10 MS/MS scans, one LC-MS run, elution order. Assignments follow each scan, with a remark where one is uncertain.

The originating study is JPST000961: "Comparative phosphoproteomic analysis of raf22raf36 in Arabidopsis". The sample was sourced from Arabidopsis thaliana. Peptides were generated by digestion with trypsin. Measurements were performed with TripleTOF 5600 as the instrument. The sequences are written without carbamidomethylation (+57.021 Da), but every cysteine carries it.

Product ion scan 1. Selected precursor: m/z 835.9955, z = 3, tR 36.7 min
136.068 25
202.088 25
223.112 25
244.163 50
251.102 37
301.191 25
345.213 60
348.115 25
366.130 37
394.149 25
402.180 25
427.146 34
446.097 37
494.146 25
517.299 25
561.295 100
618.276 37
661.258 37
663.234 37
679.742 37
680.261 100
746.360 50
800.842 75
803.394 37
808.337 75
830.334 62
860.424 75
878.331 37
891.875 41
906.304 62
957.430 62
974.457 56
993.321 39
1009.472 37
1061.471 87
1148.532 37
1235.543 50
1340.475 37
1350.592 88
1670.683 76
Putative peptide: YDS(+79.97)FNAQSYDSSSNNNASETPK [medium] / YDSFNAQS(+79.97)YDSSSNNNASETPK [very low]
These differ only in where the modification sits.
Identified fragments under the best match: 244.163: y2, 345.213: y3, 561.295: y5, 746.360: y7, 860.424: y8, 974.457: y9, 1061.471: y10, 1148.532: y11, 1235.543: y12, 618.276: y12(2+), 1350.592: y13, 800.842: y15(2+), 957.430: y18(2+), 446.097: b3, 906.304: b7, 993.321: b8, 891.875: y17-NH3(2+), 348.115: b3-H3PO4, 680.261: b6-H3PO4, 808.337: b7-H3PO4, 1340.475: b11-H2O, 251.102: a2, 830.334: precursor-NH3(3+), 366.130: internal-SYD

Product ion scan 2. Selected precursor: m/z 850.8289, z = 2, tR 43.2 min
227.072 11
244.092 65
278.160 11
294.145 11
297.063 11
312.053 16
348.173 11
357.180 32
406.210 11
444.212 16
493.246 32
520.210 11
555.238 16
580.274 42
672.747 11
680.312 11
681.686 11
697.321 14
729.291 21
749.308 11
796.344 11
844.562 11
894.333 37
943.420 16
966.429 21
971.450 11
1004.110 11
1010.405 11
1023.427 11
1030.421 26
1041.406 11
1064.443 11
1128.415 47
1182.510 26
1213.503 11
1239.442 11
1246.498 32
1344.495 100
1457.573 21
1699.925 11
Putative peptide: DQLSESM(+15.99)S(+79.97)FSSQMK [fairly high] / DQLSESM(+15.99)SFS(+79.97)SQMK [very low]
These differ only in where the modification sits.
Mass error: -2.2 ppm
Backbone bonds with an ion: 10 of 13
Identified fragments under the best match: 278.160: y2, 406.210: y3, 493.246: y4, 580.274: y5, 894.333: y7, 1041.406: y8, 1128.415: y9, 1344.495: y11, 672.747: y11(2+), 1457.573: y12, 729.291: y12(2+), 244.092: b2, 357.180: b3, 444.212: b4, 943.420: y8-H3PO4, 1030.421: y9-H3PO4, 1239.442: y10-H2O, 1246.498: y11-H3PO4, 680.312: y12-H3PO4(2+), 227.072: b2-NH3, 555.238: b5-H2O, 1023.427: b9-H3PO4

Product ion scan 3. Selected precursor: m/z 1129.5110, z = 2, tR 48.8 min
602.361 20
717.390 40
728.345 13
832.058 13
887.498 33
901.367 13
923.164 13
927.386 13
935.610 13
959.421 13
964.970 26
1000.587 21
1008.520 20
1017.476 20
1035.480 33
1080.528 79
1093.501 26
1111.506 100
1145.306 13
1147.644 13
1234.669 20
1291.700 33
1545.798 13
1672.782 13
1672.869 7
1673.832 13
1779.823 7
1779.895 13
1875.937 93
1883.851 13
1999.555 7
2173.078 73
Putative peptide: S(+79.97)GSAPPNM(+15.99)EGSFLAVDNLLSR [low] / SGS(+79.97)APPNM(+15.99)EGSFLAVDNLLSR [low]
These differ only in where the modification sits.
Identified fragments under the best match: 602.361: y5, 717.390: y6, 887.498: y8, 1000.587: y9, 1147.644: y10, 1234.669: y11, 1291.700: y12, 1875.937: y17, 1017.476: y19(2+), 964.970: y18-H2O(2+), 1008.520: y19-H2O(2+), 1080.528: precursor-H3PO4(2+)

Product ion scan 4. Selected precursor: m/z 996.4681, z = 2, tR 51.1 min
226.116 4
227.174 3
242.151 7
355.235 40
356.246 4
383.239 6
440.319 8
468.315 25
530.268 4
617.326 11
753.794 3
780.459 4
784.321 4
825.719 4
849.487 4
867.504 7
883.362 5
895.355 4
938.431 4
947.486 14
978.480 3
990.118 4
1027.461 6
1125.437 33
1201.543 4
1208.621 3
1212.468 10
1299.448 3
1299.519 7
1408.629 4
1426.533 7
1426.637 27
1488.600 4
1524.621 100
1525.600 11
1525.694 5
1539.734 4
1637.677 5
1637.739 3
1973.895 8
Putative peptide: IIQLPQSSPDES(+79.97)PNASTK [fairly high]
Mass error: -1.6 ppm
Backbone bonds with an ion: 8 of 17
Identified fragments: 617.326: y6, 784.321: y7, 1125.437: y10, 1212.468: y11, 1299.519: y12, 1524.621: y14, 1637.677: y15, 883.362: y16(2+), 227.174: b2, 355.235: b3, 468.315: b4, 780.459: b7, 867.504: b8, 1208.621: b11, 895.355: y8-H2O, 1027.461: y10-H3PO4, 1201.543: y12-H3PO4, 1426.637: y14-H3PO4, 753.794: y14-H2O(2+), 1539.734: y15-H3PO4, 849.487: b8-H2O, 440.319: a4, 947.486: precursor-H3PO4(2+), 226.116: internal-PQ, 242.151: internal-IQ, 1525.600: y14+i

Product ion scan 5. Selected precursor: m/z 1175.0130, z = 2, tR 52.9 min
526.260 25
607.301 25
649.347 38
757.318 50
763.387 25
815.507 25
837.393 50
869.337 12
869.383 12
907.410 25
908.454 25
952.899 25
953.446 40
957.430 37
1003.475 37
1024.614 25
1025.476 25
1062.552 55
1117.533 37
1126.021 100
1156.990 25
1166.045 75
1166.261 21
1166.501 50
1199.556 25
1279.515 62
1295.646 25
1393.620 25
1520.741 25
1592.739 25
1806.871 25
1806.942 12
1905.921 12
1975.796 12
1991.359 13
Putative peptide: DNNTPSQSIIS(+79.97)SSTSTM(+15.99)QNLK [low] / DNNTPSQSIISS(+79.97)STSTM(+15.99)QNLK [very low]
These differ only in where the modification sits.
Identified fragments under the best match: 649.347: y5, 837.393: y7, 1025.476: y9, 1279.515: y11, 1592.739: y14, 1003.475: y18(2+), 1117.533: y20(2+), 757.318: b7, 957.430: b9, 1975.796: b18, 1806.871: y17-H3PO4, 1393.620: b13-H2O, 1126.021: precursor-H3PO4(2+), 1166.045: precursor-H2O(2+), 1166.501: precursor-NH3(2+)

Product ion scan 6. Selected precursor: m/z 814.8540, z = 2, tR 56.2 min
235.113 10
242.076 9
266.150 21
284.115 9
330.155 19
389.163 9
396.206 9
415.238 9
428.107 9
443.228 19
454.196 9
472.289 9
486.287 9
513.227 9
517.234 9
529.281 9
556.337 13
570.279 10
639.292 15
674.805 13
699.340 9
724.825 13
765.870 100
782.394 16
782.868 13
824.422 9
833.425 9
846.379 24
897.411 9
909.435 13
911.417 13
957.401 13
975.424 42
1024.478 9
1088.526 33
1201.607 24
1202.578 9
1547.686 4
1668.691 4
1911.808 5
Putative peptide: S(+79.97)LM(+15.99)LLEM(+15.99)ESQHAK [high]
Mass error: -3.2 ppm
Backbone bonds with an ion: 7 of 12
Identified fragments: 570.279: y5, 699.340: y6, 846.379: y7, 975.424: y8, 1088.526: y9, 1201.607: y10, 674.805: y11(2+), 911.417: y8-CH4SO, 957.401: y8-H2O, 330.155: b3-H3PO4, 443.228: b4-H3PO4, 556.337: b5-H3PO4, 765.870: precursor-H3PO4(2+), 782.868: precursor-CH4SO(2+)

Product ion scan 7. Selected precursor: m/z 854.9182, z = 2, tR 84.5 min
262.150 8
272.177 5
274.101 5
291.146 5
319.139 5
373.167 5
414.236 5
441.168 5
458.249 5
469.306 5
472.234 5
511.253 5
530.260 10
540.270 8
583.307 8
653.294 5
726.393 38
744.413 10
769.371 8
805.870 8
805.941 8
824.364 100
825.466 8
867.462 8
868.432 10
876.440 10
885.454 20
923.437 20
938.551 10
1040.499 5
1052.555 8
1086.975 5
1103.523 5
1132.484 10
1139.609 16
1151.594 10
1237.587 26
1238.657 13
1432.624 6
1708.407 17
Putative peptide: GESVVSNLVPVQS(+79.97)ASR [medium] / GESVVSNLVPVQSAS(+79.97)R [very low]
These differ only in where the modification sits.
Identified fragments under the best match: 262.150: y2, 824.364: y7, 923.437: y8, 1237.587: y11, 274.101: b3, 373.167: b4, 472.234: b5, 885.454: b9, 530.260: y5-H3PO4, 726.393: y7-H3PO4, 825.466: y8-H3PO4, 938.551: y9-H3PO4, 1052.555: y10-H3PO4, 1139.609: y11-H3PO4, 1238.657: y12-H3PO4, 769.371: b8-NH3, 867.462: b9-H2O, 868.432: b9-NH3, 805.941: precursor-H3PO4(2+), 414.236: internal-VSNL

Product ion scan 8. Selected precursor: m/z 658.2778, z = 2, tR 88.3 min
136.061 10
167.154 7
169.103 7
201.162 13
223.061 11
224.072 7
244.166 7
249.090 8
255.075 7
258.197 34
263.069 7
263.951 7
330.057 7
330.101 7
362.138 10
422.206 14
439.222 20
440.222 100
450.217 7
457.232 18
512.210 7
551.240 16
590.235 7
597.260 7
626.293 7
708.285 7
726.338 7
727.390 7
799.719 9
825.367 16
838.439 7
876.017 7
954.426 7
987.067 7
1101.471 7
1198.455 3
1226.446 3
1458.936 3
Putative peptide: VDM(+15.99)EVETAT(+79.97)PK [medium] / VDM(+15.99)EVET(+79.97)ATPK [very low]
These differ only in where the modification sits.
Identified fragments under the best match: 244.166: y2, 597.260: y5, 825.367: y7, 954.426: y8, 1101.471: y9, 551.240: y9(2+), 362.138: b3, 590.235: b5, 708.285: y6-H2O, 727.390: y7-H3PO4, 1198.455: y10-H2O

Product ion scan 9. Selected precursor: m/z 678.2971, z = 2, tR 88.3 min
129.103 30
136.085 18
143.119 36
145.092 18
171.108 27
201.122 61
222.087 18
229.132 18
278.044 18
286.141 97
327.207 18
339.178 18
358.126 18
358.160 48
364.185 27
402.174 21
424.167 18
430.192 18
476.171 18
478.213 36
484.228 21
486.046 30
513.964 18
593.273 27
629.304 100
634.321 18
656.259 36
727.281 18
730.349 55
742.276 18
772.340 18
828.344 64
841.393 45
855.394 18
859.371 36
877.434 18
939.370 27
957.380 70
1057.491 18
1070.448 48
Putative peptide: GLDIETAGHYT(+79.97)V [high]
Mass error: -0.7 ppm
Backbone bonds with an ion: 7 of 11
Identified fragments: 656.259: y5, 727.281: y6, 828.344: y7, 957.380: y8, 1070.448: y9, 171.108: b2, 286.141: b3, 629.304: b6, 1057.491: b10, 201.122: y2-H3PO4, 364.185: y3-H3PO4, 730.349: y7-H3PO4, 859.371: y8-H3PO4, 939.370: y8-H2O, 430.192: y8-H3PO4(2+), 143.119: a2, 358.160: internal-DIE

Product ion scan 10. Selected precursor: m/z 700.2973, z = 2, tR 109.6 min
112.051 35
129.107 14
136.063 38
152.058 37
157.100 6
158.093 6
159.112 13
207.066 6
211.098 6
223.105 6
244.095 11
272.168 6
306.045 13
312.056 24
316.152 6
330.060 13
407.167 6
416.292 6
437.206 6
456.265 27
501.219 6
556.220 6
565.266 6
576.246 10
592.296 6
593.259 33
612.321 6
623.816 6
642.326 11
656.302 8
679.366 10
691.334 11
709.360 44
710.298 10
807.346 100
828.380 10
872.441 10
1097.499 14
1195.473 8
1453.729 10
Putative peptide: SVENYPSS(+79.97)PSPR [medium] / SVENYPS(+79.97)SPSPR [very low]
These differ only in where the modification sits.
Identified fragments under the best match: 272.168: y2, 456.265: y4, 710.298: y6, 807.346: y7, 316.152: b3, 593.259: b5, 158.093: y1-NH3, 612.321: y6-H3PO4, 709.360: y7-H3PO4, 872.441: y8-H3PO4, 1195.473: y10-H2O, 576.246: b5-NH3, 159.112: a2, 565.266: a5, 244.095: internal-EN